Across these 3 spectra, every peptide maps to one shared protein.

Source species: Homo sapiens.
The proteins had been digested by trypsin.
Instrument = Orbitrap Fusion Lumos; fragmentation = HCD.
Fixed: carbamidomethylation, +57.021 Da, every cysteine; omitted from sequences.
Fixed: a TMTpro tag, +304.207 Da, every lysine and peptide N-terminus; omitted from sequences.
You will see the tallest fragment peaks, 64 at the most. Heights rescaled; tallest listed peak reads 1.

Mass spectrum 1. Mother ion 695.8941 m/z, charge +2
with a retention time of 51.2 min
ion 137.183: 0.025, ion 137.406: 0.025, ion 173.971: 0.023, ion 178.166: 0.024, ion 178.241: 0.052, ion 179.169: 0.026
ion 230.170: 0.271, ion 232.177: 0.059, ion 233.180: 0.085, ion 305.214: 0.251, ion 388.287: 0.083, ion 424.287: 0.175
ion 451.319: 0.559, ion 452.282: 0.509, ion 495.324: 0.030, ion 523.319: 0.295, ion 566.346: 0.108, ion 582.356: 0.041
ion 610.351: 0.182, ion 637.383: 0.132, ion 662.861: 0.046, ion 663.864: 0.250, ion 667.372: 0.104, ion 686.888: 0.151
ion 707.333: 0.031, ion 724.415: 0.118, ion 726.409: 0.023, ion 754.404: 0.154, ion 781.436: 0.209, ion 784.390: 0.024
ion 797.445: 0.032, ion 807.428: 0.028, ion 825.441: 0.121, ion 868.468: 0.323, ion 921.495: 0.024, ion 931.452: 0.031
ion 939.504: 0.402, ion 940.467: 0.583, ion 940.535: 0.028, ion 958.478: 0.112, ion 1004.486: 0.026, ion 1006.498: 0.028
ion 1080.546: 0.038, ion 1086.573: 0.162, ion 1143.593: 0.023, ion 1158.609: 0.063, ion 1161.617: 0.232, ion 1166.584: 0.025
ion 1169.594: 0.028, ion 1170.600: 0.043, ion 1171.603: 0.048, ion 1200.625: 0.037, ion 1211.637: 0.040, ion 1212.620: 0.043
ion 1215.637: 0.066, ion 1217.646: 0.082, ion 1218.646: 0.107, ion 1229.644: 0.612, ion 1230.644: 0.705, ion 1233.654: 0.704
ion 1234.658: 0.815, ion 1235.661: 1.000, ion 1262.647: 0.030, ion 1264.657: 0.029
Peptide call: FASGSADK [secure, 99%]
Annotated peaks:
451.319	y1
566.346	y2
637.383	y3
724.415	y4
781.436	y5
868.468	y6
939.504	y7
452.282	b1
523.319	b2
610.351	b3
667.372	b4
754.404	b5
825.441	b6
940.467	b7
921.495	y7-18
807.428	b6-18
424.287	a1
495.324	a2
582.356	a3
726.409	a5
797.445	a6
686.888	p-18^2+
305.214	whole tag

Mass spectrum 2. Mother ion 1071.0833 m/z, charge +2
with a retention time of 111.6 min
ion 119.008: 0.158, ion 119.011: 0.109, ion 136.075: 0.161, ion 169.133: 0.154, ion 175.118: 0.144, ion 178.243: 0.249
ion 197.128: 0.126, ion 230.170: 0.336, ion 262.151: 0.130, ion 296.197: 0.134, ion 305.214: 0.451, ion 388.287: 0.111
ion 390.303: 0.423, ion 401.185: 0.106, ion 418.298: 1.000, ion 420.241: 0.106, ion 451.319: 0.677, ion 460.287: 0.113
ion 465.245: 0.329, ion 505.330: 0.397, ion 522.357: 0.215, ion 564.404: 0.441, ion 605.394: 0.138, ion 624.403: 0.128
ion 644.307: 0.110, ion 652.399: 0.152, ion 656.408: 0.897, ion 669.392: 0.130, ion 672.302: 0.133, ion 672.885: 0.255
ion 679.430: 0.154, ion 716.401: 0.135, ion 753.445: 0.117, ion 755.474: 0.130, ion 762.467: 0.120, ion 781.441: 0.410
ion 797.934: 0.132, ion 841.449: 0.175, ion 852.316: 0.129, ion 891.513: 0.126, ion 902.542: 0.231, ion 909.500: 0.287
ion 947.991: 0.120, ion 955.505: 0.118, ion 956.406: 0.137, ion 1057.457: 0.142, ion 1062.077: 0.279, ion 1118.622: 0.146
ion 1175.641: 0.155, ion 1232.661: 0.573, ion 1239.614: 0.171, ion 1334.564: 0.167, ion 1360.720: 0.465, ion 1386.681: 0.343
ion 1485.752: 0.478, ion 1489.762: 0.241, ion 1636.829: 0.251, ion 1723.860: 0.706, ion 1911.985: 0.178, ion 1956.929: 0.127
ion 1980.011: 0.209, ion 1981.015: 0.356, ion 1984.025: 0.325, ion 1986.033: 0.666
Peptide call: LSFEQGGSEFVPVVVSR [secure, 99%]
Annotated peaks:
175.118	y1
262.151	y2
460.287	y4
656.408	y6
755.474	y7
902.542	y8
1118.622	y10
1175.641	y11
1232.661	y12
1360.720	y13
1489.762	y14
1636.829	y15
1723.860	y16
418.298	b1
505.330	b2
652.399	b3
781.441	b4
909.500	b5
1239.614	b9
1386.681	b10
1485.752	b11
390.303	a1
624.403	a3
753.445	a4
1062.077	p-18^2+
169.133	int(VP-28)
197.128	int(VP)
296.197	int(VPV)
305.214	whole tag

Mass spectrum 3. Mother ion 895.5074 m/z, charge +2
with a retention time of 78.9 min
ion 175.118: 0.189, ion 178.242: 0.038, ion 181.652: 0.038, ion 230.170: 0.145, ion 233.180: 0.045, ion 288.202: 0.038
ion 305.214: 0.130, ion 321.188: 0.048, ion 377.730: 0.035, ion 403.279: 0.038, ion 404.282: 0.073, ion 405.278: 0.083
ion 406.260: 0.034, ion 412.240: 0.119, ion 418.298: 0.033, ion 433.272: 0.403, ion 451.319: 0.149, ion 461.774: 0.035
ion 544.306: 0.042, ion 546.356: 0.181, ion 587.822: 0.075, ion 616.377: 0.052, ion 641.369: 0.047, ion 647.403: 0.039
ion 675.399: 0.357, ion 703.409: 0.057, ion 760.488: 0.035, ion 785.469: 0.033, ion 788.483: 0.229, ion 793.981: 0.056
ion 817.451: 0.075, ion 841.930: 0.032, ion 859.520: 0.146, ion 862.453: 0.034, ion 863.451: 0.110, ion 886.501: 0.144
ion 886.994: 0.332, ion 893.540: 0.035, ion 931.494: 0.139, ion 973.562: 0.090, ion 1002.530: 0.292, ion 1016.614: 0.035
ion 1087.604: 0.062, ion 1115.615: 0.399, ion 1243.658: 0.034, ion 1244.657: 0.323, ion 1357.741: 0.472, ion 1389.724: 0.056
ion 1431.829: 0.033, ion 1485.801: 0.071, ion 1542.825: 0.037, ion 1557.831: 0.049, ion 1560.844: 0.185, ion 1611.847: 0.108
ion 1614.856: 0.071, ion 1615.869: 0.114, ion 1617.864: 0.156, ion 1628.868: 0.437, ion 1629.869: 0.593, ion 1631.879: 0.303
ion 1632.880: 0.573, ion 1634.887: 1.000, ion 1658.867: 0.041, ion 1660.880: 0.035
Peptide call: QLEIANNSSQILR [secure, 99%]
Annotated peaks:
175.118	y1
288.202	y2
616.377	y5
703.409	y6
817.451	y7
931.494	y8
1002.530	y9
1115.615	y10
1244.657	y11
1357.741	y12
433.272	b1
546.356	b2
675.399	b3
788.483	b4
859.520	b5
973.562	b6
1087.604	b7
1389.724	b10
1243.658	b9-18
405.278	a1
647.403	a3
760.488	a4
886.501	p-18^2+
886.994	p-17^2+
305.214	whole tag

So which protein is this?
Intraflagellar transport protein 122 homolog (IFT122, Q9HBG6).

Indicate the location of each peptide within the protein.
FASGSADK (68-75), QLEIANNSSQILR (1124-1136), LSFEQGGSEFVPVVVSR (1154-1170).

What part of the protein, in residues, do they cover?
38 of its 1241 residues (3%).